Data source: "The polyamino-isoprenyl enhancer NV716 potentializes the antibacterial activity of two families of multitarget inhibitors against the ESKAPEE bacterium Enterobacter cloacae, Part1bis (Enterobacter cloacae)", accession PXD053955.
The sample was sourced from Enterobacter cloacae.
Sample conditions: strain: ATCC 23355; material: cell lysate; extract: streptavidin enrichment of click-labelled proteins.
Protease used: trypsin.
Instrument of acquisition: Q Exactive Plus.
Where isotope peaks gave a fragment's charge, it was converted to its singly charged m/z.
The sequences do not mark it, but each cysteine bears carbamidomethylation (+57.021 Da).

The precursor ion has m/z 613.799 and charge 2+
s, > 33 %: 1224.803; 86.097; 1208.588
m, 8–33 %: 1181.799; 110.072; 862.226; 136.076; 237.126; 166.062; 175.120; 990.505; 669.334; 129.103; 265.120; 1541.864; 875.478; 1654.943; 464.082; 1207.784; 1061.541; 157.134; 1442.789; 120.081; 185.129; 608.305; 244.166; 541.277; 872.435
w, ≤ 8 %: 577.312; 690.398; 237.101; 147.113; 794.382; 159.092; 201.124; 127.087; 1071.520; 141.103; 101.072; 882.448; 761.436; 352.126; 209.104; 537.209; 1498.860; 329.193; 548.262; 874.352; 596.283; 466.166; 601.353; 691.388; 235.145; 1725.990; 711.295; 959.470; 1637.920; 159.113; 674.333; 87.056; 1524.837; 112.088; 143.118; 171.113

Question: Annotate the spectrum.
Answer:
175.120,y1+ +R
329.193,y3+ +GP
577.312,y5+ +TF
690.398,y6+ +L
761.436,y7+ +A
875.478,y8+ +N
990.505,y9+ +D
1061.541,y10+ +A
166.062,b1+ +(+27.99)-H
237.101,b2+ +A
352.126,b3+ +D
466.166,b4+ +N
537.209,b5+ +A
209.104,a2+
86.097,imm. L/I
87.056,imm. N
110.072,imm. H
112.088,imm. R-NH3
120.081,imm. F

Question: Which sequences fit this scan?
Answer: (+27.99)-HADNALTFGPR (0.85)

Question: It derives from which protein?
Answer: Large ribosomal subunit protein uL6 (rplF, A0ABD0BZV8), residues 45 to 55.